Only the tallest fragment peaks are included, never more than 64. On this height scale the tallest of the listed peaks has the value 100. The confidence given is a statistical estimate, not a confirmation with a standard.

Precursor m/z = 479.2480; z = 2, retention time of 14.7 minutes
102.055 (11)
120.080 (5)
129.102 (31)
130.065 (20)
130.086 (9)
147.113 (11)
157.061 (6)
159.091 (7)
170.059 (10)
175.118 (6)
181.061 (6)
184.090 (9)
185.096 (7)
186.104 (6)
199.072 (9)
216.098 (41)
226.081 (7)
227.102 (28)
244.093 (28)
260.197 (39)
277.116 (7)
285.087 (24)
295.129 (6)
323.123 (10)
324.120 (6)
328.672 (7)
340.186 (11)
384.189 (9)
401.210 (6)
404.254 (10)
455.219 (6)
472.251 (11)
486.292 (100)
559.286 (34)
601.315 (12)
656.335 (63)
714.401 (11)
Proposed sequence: NEIDPELK (prob. 0.99)
Modifications: none
Calculated mass: 956.4815 Da
Explained intensity: 54%
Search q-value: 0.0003
Protein match: Dipeptidyl-peptidase 5 (AFUA_2G09030, P0C959)
Residues: 428-435
Residues whose order the peaks leave open: N1-E2, P5-E6
Ion assignments: [(486.292, "y4"), (216.098, "a2"), (260.197, "y2"), (129.102, "y1-H2O"), (227.102, "int. PE"), (244.093, "b2"), (601.315, "y5"), (102.055, "immonium E"), (340.186, "int. PEL"), (714.401, "y6"), (147.113, "y1"), (130.086, "y1-NH3"), (226.081, "b2-H2O")]

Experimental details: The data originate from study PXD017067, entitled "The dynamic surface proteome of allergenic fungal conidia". Proteins were subjected to digestion with trypsin. Spectra from Q Exactive.